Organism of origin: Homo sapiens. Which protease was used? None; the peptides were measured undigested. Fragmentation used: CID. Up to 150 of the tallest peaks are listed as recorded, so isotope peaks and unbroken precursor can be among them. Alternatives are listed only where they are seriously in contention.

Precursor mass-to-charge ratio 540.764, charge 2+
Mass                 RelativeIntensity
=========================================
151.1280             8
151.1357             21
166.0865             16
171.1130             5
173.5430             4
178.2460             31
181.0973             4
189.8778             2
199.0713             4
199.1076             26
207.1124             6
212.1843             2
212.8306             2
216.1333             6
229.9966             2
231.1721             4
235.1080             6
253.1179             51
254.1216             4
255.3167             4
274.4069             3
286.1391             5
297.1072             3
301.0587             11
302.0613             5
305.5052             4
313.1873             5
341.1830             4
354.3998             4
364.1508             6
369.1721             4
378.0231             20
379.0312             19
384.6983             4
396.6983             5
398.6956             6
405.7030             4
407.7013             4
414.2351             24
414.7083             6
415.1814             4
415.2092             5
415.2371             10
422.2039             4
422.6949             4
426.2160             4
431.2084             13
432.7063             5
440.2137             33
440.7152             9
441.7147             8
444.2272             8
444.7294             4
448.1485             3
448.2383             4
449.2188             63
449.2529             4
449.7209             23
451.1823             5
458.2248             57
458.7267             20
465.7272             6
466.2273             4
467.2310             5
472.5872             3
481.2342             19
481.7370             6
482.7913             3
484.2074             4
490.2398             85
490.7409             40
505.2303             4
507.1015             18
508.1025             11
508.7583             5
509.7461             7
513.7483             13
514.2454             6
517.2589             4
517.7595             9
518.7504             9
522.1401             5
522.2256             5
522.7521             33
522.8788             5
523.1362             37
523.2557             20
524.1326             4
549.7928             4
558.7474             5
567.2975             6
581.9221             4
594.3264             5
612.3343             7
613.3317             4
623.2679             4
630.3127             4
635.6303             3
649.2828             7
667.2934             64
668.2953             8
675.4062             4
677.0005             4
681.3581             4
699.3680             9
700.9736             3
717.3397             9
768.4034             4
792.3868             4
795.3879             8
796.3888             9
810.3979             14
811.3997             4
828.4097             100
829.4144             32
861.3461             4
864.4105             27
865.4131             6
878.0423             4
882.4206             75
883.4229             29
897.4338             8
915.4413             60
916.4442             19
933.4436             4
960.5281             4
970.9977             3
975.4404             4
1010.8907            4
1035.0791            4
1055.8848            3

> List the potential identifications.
{"TPSKPTSESF": 0.99}

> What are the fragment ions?
b8 (828.4097) | y9^2 (490.2398) | y8 (882.4206) | y6 (667.2934) | b9-18^2 (449.2188) | b9 (915.4413) | b9^2 (458.2248) | y2 (253.1179) | y9^2+i (490.7409) | b8+i (829.4144) | y8+i (883.4229) | y8-18 (864.4105) | b2 (199.1076) | b4 (414.2351) | b9-18^2+i (449.7209) | b9^2+i (458.7267) | b9+i (916.4442) | y9-18^2 (481.2342) | y1 (166.0865) | b8-18 (810.3979) | b7 (699.3680) | y6+i (668.2953) | y7 (795.3879) | b9-18 (897.4338) | b6 (612.3343) | y6-18 (649.2828) | y2-18 (235.1080) | int SK (216.1333) | b8^2 (414.7083) | y3-18 (364.1508) | y9-18^2+i (481.7370) | y8-18+i (865.4131) | y8-18^2 (432.7063) | b6-18 (594.3264) | y4-18 (451.1823) | a2 (171.1130) | int PSK (313.1873) | b3 (286.1391) | b8^2+i (415.2092) | b7-18 (681.3581) | y2+i (254.1216) | b8-18^2 (405.7030) | b2-18 (181.0973) | int PTSE (415.1814) | b8-18+i (811.3997) | b7-18^2 (341.1830)

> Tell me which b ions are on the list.
b2, b3, b4, b6, b7, b8 and b9.

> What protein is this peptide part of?
Dedicator of cytokinesis protein 2 (DOCK2, Q92608), residues 1657 to 1666.